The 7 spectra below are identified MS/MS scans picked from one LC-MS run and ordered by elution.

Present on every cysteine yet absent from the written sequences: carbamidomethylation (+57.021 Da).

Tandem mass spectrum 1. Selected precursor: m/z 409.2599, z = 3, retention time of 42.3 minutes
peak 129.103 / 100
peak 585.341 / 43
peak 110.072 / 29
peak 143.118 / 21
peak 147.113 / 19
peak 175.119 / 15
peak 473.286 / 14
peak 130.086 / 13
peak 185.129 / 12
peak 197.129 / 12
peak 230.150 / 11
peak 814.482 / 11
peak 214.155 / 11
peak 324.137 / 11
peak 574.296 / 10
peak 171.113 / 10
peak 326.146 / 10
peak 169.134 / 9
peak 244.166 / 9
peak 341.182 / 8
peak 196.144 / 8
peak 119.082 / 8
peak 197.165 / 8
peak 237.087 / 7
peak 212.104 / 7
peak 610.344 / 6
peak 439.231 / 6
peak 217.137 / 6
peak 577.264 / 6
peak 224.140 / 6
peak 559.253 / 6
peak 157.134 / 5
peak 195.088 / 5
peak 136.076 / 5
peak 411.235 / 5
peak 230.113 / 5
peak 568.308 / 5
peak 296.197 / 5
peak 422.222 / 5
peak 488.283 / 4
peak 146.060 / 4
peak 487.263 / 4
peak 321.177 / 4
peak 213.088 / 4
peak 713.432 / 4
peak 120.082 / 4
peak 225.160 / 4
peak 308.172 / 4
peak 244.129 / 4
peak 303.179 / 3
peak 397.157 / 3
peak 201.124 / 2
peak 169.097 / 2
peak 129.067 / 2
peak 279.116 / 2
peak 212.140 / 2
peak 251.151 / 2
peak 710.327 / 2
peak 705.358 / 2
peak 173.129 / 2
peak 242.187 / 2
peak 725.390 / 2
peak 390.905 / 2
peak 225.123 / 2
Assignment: KLAVTKPNNIK
Assignment confidence: 99%
Modified residues: none
Mass error: +2.0 ppm
Share of listed intensity explained: 37%
Measured neutral mass: 1224.758 Da
Annotation:
- 129.103: y1-H2O
- 585.341: y5
- 147.113: y1
- 130.086: y1-NH3
- 814.482: y7
- 568.308: y5-NH3
- 296.197: b3-NH3
- 488.283: y4
- 713.432: y6
- 225.160: b2-NH3
- 242.187: b2

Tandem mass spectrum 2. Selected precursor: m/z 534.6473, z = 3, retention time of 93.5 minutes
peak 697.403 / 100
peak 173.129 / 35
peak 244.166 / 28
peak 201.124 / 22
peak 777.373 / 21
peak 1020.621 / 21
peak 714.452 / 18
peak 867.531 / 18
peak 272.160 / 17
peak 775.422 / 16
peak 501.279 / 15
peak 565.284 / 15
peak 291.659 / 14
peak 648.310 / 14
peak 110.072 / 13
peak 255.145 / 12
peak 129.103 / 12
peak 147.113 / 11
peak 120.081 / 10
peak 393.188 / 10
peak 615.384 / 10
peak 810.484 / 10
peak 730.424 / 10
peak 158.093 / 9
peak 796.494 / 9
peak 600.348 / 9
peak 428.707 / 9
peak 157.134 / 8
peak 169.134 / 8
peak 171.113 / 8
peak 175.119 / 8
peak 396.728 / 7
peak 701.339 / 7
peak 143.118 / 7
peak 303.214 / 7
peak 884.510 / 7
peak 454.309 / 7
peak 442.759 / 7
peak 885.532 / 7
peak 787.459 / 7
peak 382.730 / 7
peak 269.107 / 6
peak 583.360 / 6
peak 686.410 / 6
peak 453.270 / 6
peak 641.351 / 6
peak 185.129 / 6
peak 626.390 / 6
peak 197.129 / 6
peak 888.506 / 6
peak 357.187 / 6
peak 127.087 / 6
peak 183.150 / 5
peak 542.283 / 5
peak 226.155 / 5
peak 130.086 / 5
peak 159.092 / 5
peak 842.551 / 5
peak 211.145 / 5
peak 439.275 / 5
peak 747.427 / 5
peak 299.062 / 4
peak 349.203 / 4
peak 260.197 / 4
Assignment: (+43.01)-RRPEPIIPVTQPR
Assignment confidence: 99%
Modified residues: carbamylation on the N-terminus
Mass error: +2.4 ppm
Share of listed intensity explained: 35%
Measured neutral mass: 1600.920 Da
Annotation:
- 697.403: y6
- 1020.621: y9
- 775.422: b6-NH3
- 501.279: y4
- 565.284: b4-NH3
- 291.659: b4++
- 255.145: y2-NH3
- 810.484: y7
- 158.093: y1-NH3
- 600.348: y5
- 175.119: y1
- 396.728: b6++
- 453.270: b3
- 888.506: b7-NH3
- 349.203: y6++

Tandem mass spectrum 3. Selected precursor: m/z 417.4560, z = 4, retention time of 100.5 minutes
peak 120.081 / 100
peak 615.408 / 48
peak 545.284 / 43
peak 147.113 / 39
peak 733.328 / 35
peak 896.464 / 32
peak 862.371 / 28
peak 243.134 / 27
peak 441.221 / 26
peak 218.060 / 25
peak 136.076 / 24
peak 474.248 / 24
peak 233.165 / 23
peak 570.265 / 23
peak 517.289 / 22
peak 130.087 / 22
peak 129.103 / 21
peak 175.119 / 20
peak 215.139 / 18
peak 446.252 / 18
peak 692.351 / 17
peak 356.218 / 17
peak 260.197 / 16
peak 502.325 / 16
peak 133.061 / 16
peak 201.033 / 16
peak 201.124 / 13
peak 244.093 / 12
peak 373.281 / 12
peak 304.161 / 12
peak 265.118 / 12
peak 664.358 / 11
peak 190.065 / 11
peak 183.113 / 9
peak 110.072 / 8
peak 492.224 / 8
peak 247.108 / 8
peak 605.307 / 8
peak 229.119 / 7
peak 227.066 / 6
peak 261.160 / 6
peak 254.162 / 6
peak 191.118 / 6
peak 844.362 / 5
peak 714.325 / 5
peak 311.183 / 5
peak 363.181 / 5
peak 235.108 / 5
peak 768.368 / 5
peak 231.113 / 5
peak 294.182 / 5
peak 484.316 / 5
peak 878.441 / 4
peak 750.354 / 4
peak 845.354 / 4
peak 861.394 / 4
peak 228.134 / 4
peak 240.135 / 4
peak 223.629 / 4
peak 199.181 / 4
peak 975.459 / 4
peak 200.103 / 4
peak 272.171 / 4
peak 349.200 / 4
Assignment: PRGYAFIEYEHER
Assignment confidence: 99%
Modified residues: none
Mass error: +3.0 ppm
Share of listed intensity explained: 45%
Measured neutral mass: 1665.795 Da
Annotation:
- 120.081: imm(F)
- 545.284: b5
- 733.328: y5
- 862.371: y6
- 441.221: y3
- 136.076: imm(Y)
- 474.248: b4
- 570.265: y4
- 517.289: a5
- 175.119: y1
- 446.252: a4
- 692.351: b6
- 304.161: y2
- 664.358: a6
- 110.072: imm(H)
- 254.162: b2
- 844.362: y6-H2O
- 311.183: b3
- 975.459: y7

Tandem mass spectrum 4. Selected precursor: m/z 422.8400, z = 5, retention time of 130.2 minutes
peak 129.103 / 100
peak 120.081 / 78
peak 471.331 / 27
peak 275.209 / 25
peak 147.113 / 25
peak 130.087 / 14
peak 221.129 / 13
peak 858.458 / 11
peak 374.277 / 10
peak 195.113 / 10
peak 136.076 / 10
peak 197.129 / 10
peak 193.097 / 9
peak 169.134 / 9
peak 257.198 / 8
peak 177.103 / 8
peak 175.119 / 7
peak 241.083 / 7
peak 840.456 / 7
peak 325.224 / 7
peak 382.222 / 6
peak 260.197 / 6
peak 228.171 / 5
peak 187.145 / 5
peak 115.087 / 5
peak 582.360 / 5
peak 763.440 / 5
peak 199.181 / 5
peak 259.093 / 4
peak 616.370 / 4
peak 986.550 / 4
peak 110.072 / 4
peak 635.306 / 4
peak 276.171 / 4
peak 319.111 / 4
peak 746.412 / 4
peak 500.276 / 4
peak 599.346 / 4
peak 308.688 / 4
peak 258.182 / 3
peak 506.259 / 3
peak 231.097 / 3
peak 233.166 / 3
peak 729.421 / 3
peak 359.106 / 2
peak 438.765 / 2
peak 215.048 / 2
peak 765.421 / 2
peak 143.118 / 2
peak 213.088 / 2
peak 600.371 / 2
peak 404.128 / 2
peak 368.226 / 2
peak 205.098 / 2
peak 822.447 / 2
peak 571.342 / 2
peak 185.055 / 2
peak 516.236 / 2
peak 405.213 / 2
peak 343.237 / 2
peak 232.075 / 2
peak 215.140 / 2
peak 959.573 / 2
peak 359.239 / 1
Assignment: RRGFVFITFKEEEPVKK
Assignment confidence: 90%
Modified residues: none
Mass error: -4.7 ppm
Share of listed intensity explained: 79%
Measured neutral mass: 2109.164 Da
Annotation:
- 129.103: y1-H2O
- 120.081: imm(F)
- 471.331: y4
- 275.209: y2
- 147.113: y1
- 130.087: y1-NH3
- 858.458: y7
- 374.277: y3
- 197.129: internal PV
- 169.134: internal PV-CO
- 257.198: y2-H2O
- 177.103: internal GF-CO
- 241.083: internal EE-H2O
- 325.224: internal PVK
- 382.222: b6++
- 228.171: internal VK
- 187.145: internal IT-CO
- 582.360: y5-H2O
- 763.440: b6
- 259.093: internal EE
- 616.370: b5
- 986.550: y8
- 276.171: internal FK
- 746.412: b6-NH3
- 500.276: b4-NH3
- 599.346: b5-NH3
- 308.688: b5++
- 258.182: y2-NH3
- 506.259: internal TFKE
- 231.097: internal EE-CO
- 729.421: y6
- 438.765: b7++
- 600.371: y5
- 205.098: internal GF
- 405.213: internal FKE
- 215.140: internal IT

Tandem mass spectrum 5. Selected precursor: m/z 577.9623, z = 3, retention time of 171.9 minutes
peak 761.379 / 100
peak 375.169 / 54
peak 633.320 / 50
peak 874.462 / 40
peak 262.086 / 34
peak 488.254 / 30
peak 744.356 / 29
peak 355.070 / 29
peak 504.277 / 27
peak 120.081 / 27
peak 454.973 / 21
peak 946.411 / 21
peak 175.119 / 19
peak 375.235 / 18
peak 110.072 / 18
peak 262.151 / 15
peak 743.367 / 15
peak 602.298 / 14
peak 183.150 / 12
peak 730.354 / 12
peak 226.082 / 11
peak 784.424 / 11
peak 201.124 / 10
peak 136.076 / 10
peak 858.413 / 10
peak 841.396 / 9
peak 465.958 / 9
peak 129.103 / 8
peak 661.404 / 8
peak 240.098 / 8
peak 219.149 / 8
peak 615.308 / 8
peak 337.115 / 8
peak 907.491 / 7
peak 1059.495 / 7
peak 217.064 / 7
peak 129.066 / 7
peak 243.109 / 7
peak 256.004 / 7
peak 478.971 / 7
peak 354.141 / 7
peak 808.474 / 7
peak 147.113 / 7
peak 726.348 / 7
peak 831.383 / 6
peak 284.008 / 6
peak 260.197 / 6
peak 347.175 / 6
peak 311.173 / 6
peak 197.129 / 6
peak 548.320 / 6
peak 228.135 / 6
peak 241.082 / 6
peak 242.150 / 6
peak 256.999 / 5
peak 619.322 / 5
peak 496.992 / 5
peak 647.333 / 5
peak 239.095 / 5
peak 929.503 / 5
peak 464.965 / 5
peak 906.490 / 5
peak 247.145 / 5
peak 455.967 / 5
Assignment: M(+15.99)NLLNQQIQEELSR
Assignment confidence: 99%
Modified residues: oxidation on M1
Mass error: +1.7 ppm
Share of listed intensity explained: 58%
Measured neutral mass: 1730.865 Da
Annotation:
- 761.379: y6
- 375.169: b3
- 633.320: y5
- 874.462: y7
- 262.086: b2
- 488.254: b4
- 744.356: y6-NH3
- 504.277: y4
- 175.119: y1
- 375.235: y3
- 262.151: y2
- 743.367: y6-H2O
- 602.298: b5
- 730.354: b6
- 201.124: internal LS
- 858.413: b7
- 615.308: y5-H2O
- 243.109: internal NQ
- 347.175: a3
- 311.173: b3-CH4SO
- 228.135: internal NL
- 242.150: internal QI

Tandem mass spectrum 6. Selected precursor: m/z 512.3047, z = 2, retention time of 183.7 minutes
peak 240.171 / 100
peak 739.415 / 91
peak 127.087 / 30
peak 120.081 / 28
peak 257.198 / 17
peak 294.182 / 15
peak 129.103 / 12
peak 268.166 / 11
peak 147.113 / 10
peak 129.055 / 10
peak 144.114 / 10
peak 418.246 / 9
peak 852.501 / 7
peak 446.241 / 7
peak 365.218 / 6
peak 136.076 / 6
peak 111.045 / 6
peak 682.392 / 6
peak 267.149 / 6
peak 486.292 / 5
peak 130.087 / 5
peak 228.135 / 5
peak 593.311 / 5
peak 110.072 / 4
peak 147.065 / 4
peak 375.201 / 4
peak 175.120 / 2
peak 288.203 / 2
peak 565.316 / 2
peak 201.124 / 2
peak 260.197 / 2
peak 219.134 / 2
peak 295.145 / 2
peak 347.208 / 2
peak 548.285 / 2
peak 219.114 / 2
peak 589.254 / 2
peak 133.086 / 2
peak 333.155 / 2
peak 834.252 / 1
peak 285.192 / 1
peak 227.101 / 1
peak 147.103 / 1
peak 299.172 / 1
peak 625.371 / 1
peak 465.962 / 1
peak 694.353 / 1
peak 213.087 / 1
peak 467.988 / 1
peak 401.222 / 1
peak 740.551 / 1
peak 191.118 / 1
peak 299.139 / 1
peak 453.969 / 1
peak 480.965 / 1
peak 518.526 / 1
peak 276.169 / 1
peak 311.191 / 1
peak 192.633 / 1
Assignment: (+43.01)-KIGGIFAFK
Assignment confidence: 98%
Modified residues: carbamylation on the N-terminus
Mass error: +3.5 ppm
Share of listed intensity explained: 50%
Measured neutral mass: 1022.595 Da
Annotation:
- 739.415: y7
- 120.081: imm(F)
- 257.198: a2
- 294.182: y2
- 129.103: y1-H2O
- 268.166: b2-NH3
- 147.113: y1
- 144.114: a1
- 852.501: y8
- 365.218: y3
- 682.392: y6
- 130.087: y1-NH3
- 228.135: internal IGG
- 375.201: internal GGIF
- 347.208: y3-H2O
- 219.114: internal FA
- 285.192: b2
- 625.371: y5
- 191.118: b4-H2O++
- 276.169: y2-H2O

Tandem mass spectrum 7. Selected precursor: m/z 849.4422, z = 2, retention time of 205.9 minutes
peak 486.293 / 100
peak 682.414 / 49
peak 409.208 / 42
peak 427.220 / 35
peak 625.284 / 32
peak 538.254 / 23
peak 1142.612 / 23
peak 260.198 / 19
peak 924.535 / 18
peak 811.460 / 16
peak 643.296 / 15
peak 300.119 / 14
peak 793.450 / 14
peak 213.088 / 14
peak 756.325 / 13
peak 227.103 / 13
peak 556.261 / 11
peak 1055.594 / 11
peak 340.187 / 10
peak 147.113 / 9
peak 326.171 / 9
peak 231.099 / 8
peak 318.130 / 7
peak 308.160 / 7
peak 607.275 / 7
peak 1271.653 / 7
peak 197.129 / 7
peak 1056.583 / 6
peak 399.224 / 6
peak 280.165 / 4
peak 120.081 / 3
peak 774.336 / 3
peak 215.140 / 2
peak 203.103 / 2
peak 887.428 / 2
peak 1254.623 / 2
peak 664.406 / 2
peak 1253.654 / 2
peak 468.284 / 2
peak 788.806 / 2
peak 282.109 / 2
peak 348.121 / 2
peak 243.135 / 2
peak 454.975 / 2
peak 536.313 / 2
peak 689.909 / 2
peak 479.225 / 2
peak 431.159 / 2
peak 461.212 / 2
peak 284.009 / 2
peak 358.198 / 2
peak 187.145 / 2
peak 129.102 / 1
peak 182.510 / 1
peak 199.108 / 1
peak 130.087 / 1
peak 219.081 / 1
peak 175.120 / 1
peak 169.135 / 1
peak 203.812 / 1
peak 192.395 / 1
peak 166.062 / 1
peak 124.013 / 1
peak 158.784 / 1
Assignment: (-17.03)-QTLTESMLEPVPELK
Assignment confidence: 99%
Modified residues: cyclisation to pyroglutamate on the N-terminus
Mass error: +6.2 ppm
Share of listed intensity explained: 93%
Measured neutral mass: 1696.870 Da
Annotation:
- 486.293: y4
- 682.414: y6
- 409.208: b4-H2O
- 427.220: b4
- 625.284: b6-H2O
- 538.254: b5-H2O
- 1142.612: y10
- 260.198: y2
- 924.535: y8
- 811.460: y7
- 643.296: b6
- 300.119: internal TES-H2O
- 793.450: y7-H2O
- 213.088: b2
- 756.325: b7-H2O
- 227.103: internal EP
- 556.261: b5
- 1055.594: y9
- 340.187: internal LEP
- 147.113: y1
- 326.171: b3
- 231.099: internal TE
- 318.130: internal TES
- 308.160: b3-H2O
- 1271.653: y11
- 197.129: internal PV
- 399.224: a4
- 774.336: b7
- 215.140: internal TL
- 203.103: internal TE-CO
- 887.428: b8
- 1254.623: y11-NH3
- 664.406: y6-H2O
- 1253.654: y11-H2O
- 468.284: y4-H2O
- 348.121: internal ESM
- 243.135: internal LE
- 536.313: internal PVPEL
- 187.145: internal TL-CO
- 129.102: y1-H2O
- 199.108: internal EP-CO
- 130.087: y1-NH3
- 219.081: internal SM
- 169.135: internal PV-CO

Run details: The sample was taken from Homo sapiens. The sample: strain: HEK293T; material: cells; method: Q Exactive, data-dependent MS/MS. enzyme=trypsin. Fragmented by HCD.